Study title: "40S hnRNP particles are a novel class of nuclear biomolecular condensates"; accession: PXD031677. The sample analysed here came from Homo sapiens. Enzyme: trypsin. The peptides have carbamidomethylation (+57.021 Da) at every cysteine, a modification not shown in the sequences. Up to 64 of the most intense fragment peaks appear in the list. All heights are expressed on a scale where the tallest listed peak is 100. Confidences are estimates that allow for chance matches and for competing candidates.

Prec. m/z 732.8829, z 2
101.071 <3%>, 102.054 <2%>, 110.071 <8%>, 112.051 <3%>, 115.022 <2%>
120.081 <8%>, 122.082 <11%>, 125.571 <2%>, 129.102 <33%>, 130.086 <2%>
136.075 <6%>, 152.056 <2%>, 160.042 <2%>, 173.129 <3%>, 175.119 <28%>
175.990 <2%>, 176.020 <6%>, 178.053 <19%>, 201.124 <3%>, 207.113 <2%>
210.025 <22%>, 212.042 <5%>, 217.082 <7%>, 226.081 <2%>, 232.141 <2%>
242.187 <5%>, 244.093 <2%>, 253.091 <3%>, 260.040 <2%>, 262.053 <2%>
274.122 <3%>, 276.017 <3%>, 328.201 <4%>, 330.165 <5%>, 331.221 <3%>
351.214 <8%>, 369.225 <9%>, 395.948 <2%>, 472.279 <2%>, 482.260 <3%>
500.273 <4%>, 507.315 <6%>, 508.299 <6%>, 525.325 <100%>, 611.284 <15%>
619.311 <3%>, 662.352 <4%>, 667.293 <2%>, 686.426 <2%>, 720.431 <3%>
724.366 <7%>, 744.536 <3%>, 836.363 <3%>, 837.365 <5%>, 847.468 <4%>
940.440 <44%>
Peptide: SEIKGFYDPPRR (99%)
Formula: C66H101N19O19
Precursor error: -0.6 ppm
Bonds covered: 6 of 11
From protein: Heterogeneous nuclear ribonucleoprotein H3 (HNRNPH3, P31942)
Taxon: Homo sapiens
Precursor neutral mass: 1463.751 Da
Residues whose order the peaks leave open: S1-E2, K4-F6, Y7-D8
Annotation:
- y1, 175.119
- y2, 331.221
- y4, 525.325
- b2, 217.082
- b3, 330.165
- b6, 662.352
- b8, 940.440
- y4-H2O, 507.315
- y4-NH3, 508.299
- precursor-NH3 2+, 724.366
- int(IK), 242.187
- int(PPR), 351.214
- imm. E, 102.054
- imm. F, 120.081
- imm. Y, 136.075